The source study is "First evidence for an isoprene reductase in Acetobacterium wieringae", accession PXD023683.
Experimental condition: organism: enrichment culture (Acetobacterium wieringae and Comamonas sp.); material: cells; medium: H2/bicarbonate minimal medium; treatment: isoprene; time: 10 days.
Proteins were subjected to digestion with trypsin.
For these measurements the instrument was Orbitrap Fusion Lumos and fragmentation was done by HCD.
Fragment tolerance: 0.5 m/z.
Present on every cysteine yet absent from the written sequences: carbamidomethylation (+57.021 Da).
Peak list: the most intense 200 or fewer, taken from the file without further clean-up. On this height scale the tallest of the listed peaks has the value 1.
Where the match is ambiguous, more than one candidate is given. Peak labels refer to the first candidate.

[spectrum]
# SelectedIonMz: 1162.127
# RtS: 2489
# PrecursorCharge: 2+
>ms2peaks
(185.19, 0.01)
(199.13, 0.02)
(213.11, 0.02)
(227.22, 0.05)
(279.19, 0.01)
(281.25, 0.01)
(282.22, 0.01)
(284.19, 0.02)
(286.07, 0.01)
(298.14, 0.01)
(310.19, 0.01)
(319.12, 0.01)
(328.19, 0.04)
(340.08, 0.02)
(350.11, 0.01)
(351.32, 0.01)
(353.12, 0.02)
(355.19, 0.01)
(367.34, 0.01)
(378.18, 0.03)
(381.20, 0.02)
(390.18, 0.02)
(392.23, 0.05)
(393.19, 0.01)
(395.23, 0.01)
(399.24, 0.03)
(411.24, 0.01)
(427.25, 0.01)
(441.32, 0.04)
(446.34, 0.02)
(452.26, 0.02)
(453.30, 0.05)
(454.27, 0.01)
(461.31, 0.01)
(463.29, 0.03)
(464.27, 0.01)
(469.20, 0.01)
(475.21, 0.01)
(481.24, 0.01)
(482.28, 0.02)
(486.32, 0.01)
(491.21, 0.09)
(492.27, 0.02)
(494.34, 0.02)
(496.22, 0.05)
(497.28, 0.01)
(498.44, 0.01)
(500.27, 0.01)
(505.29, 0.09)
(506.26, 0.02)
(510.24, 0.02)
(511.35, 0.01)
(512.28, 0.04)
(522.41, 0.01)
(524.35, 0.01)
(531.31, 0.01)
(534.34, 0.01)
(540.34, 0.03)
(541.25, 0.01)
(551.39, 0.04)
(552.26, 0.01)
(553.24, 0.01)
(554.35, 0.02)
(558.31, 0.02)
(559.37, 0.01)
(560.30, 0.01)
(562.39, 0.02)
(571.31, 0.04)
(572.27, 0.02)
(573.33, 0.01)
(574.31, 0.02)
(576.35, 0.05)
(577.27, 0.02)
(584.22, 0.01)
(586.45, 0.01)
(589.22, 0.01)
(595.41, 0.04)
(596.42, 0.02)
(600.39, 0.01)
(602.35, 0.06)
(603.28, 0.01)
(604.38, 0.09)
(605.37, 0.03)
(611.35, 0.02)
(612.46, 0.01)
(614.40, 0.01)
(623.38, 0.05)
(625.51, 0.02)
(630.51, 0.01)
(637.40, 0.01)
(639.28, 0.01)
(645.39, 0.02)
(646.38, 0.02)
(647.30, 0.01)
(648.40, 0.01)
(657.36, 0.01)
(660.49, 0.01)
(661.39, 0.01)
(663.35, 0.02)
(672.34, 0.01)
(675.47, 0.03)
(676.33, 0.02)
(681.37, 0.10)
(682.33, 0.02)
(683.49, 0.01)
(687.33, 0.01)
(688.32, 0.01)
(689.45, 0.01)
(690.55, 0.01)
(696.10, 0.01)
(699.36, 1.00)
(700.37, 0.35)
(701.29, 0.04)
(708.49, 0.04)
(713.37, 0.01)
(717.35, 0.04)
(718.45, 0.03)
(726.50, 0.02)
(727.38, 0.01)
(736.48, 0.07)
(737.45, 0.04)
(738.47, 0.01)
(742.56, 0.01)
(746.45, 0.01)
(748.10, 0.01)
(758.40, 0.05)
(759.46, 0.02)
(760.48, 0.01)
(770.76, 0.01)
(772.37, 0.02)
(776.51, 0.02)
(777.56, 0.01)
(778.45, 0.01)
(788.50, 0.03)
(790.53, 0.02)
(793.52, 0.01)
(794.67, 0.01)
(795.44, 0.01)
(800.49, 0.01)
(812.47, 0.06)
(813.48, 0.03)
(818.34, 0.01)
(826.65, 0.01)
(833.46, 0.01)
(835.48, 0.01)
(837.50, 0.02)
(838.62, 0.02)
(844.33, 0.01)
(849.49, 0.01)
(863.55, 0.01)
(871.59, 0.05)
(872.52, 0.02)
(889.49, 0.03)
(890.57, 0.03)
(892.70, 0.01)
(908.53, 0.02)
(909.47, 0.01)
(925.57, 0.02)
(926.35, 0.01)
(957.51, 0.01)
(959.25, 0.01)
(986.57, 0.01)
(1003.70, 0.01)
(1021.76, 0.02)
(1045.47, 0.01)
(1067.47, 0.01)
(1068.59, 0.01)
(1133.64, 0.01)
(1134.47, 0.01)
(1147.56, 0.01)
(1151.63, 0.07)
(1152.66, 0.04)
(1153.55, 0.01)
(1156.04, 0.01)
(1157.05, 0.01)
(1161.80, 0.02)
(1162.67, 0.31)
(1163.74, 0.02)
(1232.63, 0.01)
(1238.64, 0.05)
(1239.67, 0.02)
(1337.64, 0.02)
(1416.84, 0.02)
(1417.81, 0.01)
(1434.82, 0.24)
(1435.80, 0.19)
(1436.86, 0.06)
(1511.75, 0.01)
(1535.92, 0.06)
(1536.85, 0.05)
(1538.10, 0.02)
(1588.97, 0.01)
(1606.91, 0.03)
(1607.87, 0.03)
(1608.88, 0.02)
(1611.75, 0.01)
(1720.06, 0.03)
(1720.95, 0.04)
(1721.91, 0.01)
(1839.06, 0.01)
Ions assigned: 227.22 [b2], 505.29 [y5 or b4], 602.35 [y6], 603.28 [y6 iso1], 604.38 [b5], 605.37 [b5 iso1], 681.37 [y7-H2O], 699.36 [y7], 700.37 [y7 iso1], 717.35 [b6], 788.50 [b7], 812.47 [y8], 813.48 [y8 iso1], 871.59 [b8-H2O], 889.49 [b8], 908.53 [y9-NH3], 909.47 [y9-NH3 iso1], 925.57 [y9], 1151.63 [y11], 1152.66 [y11 iso1], 1238.64 [y12], 1239.67 [y12 iso1], 1434.82 [y14], 1435.80 [y14 iso1], 1535.92 [y15], 1536.85 [y15 iso1], 1720.06 [y17], 1720.95 [y17 iso1]
Sequence: ILYDVLATPVSPELLPPDADGK
Match confidence: confident
Modifications: none | Chemical formula: C107H171N23O34 | Calculated monoisotopic mass: 2322.2359 Da | Share of listed intensity explained: 46% | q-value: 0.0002 | Observed mass: 2322.239 Da | Order taken from the database: Y3-V5, P9-V10, P12-E13, P17-K22